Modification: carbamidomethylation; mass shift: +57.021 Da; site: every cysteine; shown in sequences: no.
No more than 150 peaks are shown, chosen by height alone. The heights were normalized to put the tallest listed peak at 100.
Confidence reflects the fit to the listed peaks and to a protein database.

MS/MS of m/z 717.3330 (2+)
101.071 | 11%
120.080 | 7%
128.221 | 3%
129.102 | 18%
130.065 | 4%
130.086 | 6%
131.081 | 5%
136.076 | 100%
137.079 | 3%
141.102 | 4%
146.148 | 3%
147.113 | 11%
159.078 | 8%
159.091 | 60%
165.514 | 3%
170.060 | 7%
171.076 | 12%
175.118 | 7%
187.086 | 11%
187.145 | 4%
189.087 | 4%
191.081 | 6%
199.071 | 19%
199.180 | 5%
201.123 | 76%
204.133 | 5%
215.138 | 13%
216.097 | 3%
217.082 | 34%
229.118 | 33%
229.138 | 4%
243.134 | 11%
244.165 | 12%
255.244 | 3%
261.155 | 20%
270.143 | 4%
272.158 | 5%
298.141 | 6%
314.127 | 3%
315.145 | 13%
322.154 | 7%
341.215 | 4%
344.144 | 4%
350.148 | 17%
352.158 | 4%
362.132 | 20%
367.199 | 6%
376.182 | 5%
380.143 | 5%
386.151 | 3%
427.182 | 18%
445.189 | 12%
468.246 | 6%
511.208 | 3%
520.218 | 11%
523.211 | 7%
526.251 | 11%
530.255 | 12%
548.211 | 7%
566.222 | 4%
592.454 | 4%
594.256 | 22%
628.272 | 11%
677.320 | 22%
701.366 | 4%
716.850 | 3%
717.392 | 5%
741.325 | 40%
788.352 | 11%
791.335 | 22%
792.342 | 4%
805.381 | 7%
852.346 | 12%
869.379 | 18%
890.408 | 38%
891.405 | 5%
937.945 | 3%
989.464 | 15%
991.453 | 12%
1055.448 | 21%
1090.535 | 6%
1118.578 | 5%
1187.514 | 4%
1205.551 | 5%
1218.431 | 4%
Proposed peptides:
1) DIDTVVYCTGYK: 99%
PTMs: only the fixed ones | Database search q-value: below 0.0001 | Observed mass: 1432.651 Da | Order not fixed by the main ion series: D1-I2, G10-Y11
Peak annotations: y1-H2O at 129.102; y1-NH3 at 130.086; imm. Y at 136.076; imm. Y isotope at 137.079; y1 at 147.113; a2 at 201.123; b2 at 229.118; b3 at 344.144; y3 at 367.199; b4-H2O at 427.182; b4 at 445.189; y4 at 468.246; b5-H2O at 526.251; y5 at 628.272; y6 at 791.335; y6 isotope at 792.342; y7 at 890.408; y7 isotope at 891.405; y8 at 989.464; y9 at 1090.535; y10 at 1205.551
Likely interfering peptide: ESYWQFAM[Oxidation]DGGK (2+), giving y2 at 204.133; b2 at 217.082; y3 at 261.155; y4 at 376.182; b3 at 380.143; b4 at 566.222; y6 at 594.256; y7 at 741.325; y8 at 869.379

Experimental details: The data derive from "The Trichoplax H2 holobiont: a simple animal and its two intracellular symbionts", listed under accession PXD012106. The origin of the sample is Trichoplax sp. H2. Recorded for this sample: material: whole animals. Proteins were digested with trypsin. Measured on Q Exactive (HCD).